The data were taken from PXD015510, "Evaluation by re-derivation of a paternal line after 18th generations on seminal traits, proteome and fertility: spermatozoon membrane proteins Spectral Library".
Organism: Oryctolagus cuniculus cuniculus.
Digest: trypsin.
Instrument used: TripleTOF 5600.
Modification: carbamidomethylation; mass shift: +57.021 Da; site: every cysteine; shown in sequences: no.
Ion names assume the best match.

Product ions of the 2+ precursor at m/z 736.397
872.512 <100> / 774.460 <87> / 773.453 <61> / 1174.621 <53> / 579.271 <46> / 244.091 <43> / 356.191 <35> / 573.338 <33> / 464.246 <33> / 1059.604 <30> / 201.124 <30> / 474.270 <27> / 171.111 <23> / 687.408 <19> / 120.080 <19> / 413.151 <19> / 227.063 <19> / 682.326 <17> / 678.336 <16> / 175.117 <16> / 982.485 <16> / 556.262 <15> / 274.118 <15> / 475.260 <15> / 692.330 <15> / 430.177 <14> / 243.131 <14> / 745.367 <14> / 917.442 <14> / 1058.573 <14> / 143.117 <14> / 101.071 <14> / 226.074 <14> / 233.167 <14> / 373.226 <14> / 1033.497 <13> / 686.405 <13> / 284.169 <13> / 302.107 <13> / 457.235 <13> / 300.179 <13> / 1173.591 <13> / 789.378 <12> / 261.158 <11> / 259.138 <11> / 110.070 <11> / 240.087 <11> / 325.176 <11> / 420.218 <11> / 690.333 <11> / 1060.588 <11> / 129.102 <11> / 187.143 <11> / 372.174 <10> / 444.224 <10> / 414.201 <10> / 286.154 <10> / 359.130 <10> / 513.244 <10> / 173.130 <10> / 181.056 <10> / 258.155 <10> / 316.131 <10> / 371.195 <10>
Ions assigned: y8 (872.512), y7 (773.453), y3-NH3 (356.191), y5 (573.338), y4 (474.270), b2 (171.111), b6-NH3 (682.326), y1 (175.117), int QDW (430.177), a2 (143.117), imm(Q) (101.071), y3 (373.226), y4-NH3 (457.235), y2-NH3 (259.138), b4 (414.201), y2-H2O (258.155)
First choice: GIQDWVSIVTPTR [secure]
Mods: none
Formula: C66H106N18O20
Theoretical neutral mass: 1470.7831 Da
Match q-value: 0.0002
Source protein: Uromodulin (UMOD, A0A5F9CJT7)
Species: Oryctolagus cuniculus
Order not fixed by the main ion series: G1-I2, Q3-D4, S7-I8, P11-T12